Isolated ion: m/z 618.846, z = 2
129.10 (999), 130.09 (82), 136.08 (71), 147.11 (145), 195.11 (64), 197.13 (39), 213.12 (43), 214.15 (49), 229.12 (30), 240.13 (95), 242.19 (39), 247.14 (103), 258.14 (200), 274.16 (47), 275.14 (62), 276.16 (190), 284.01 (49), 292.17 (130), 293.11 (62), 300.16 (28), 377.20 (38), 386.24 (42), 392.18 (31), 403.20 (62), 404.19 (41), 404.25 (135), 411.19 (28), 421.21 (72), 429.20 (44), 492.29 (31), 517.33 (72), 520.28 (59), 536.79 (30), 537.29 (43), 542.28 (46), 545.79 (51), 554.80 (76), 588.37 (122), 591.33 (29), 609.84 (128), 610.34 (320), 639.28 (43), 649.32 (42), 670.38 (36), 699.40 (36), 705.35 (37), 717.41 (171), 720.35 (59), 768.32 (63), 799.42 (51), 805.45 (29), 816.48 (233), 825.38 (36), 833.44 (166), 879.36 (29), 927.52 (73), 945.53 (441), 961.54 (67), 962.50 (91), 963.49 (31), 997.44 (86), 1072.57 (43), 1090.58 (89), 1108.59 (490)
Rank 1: KYEVEALKEK (99%)
Elemental formula: C56H93N13O18 | Calculated monoisotopic mass: 1235.6762 Da
Fragment annotation:
| m/z | ion |
|---|---|
| 129.10 | y1-H2O |
| 130.09 | y1-NH3 |
| 136.08 | Imm-Y |
| 147.11 | y1 |
| 229.12 | int. EV |
| 242.19 | int. LK |
| 258.14 | y2-H2O |
| 274.16 | b2-H2O |
| 275.14 | b2-NH3 |
| 276.16 | y2 |
| 292.17 | b2 |
| 293.11 | int. YE |
| 300.16 | int. VEA |
| 386.24 | y3-H2O |
| 392.18 | int. YEV |
| 403.20 | b3-H2O |
| 404.19 | b3-NH3 |
| 404.25 | y3 |
| 421.21 | b3 |
| 429.20 | int. EVEA |
| 517.33 | y4 |
| 520.28 | b4 |
| 536.79 | b9-H2O++ |
| 545.79 | b9++ |
| 554.80 | y9++ |
| 588.37 | y5 |
| 609.84 | precursor-H2O++ |
| 610.34 | precursor-NH3++ |
| 649.32 | b5 |
| 699.40 | y6-H2O |
| 717.41 | y6 |
| 720.35 | b6 |
| 805.45 | a7 |
| 816.48 | y7 |
| 833.44 | b7 |
| 927.52 | y8-H2O |
| 945.53 | y8 |
| 961.54 | b8 |
| 1072.57 | b9-H2O |
| 1090.58 | b9 |
| 1108.59 | y9 |

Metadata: Source species: Homo sapiens. MS2 fragmentation method: HCD.